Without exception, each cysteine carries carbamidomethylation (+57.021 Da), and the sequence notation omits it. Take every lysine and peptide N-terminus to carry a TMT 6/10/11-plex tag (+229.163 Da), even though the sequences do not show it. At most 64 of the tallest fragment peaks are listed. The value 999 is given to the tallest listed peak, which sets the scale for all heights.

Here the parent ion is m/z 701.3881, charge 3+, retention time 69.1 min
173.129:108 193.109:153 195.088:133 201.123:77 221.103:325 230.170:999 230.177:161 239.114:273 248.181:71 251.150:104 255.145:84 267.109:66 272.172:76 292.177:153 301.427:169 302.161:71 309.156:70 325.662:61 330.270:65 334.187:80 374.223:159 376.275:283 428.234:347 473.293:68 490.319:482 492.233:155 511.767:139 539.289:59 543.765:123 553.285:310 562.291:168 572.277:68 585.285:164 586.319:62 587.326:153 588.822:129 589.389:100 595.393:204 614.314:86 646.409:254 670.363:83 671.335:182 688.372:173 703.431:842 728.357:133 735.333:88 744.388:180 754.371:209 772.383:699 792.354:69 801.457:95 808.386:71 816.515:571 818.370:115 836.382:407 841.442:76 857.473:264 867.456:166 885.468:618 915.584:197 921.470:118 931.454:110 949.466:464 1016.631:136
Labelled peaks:
- 376.28: y1 +K
- 490.32: y2 +N
- 589.39: y3 +V
- 646.41: y4 +G
- 703.43: y5 +G
- 816.52: y6 +I
- 915.58: y7 +V
- 1016.63: y8 +T
- 492.23: b2 +M(+15.99)D
- 735.33: b4 +WG
- 836.38: b5 +T
- 949.47: b6 +L
- 543.77: b7++ +H
- 473.29: y2-NH3
- 428.23: b2-CH4SO
- 614.31: b3-CH4SO
- 671.34: b4-CH4SO
- 772.38: b5-CH4SO
- 818.37: b5-H2O
- 885.47: b6-CH4SO
- 931.45: b6-H2O
- 585.29: b8-H2O++
- 808.39: a5
- 921.47: a6
- 230.17: intact tag
Peptide: M(+15.99)DWGTLHTVIGGVNK
Probability correct: 99%
Molecular formula: C88[13C]8H154N22[15N]2O26S; Monoisotopic mass: 2101.1396 Da; Precursor mass error: +1.4 ppm; Intensity explained: 60%; Backbone bonds with an ion: 12 of 14; Protein match: Gap junction beta-6 protein (Gjb6, P70689); Location: 1-15; Protein's organism: Mus musculus; Neutral mass: 2101.142 Da
Probably co-isolated: DIETLPPNMHEPIIPR (3+, m/z 701.05): y2 272.17, b3 587.33, y5 595.39, b4 688.37, b5 801.46

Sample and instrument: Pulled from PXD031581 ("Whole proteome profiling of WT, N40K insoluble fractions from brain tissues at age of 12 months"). The analysed material came from Mus musculus. Proteolytic enzyme: trypsin. The spectra come from Q Exactive HF, and fragmentation was by HCD.